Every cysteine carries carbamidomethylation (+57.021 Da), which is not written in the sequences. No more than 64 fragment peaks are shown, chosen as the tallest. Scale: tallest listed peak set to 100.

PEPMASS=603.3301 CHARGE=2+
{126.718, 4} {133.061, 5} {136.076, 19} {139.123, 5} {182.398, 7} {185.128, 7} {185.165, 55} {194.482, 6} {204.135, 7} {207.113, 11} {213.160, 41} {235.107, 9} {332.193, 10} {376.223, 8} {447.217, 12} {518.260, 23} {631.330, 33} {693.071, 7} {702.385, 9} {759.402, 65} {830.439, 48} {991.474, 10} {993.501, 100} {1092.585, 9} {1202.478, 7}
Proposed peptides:
* IVYAGALADQGK - firm
PTMs: none
Explained intensity: 84%
Bonds covered: 9 of 11
Organism: Ferrimicrobium acidiphilum
Residues whose order the peaks leave open: A6-L7, G11-K12
Fragment ions:
{126.718, 4}[?] {133.061, 5}[?] {136.076, 19}[immonium Y] {139.123, 5}[?] {182.398, 7}[?] {185.128, 7}[int(AL)] {185.165, 55}[a2] {194.482, 6}[?] {204.135, 7}[y2] {207.113, 11}[int(YA-CO)] {213.160, 41}[b2] {235.107, 9}[int(YA)] {332.193, 10}[y3] {376.223, 8}[b3] {447.217, 12}[y4] {518.260, 23}[y5] {631.330, 33}[?] {693.071, 7}[?] {702.385, 9}[y7] {759.402, 65}[y8] {830.439, 48}[y9] {991.474, 10}[?] {993.501, 100}[y10] {1092.585, 9}[y11] {1202.478, 7}[?]

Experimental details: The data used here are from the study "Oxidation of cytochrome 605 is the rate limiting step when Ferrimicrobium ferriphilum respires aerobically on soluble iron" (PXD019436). Taxon: Ferrimicrobium acidiphilum DSM 19497. Experimental condition: strain: DSM 19497; material: cells. Digestion protease: trypsin. Fragment spectra were generated by HCD and measured on Orbitrap Fusion.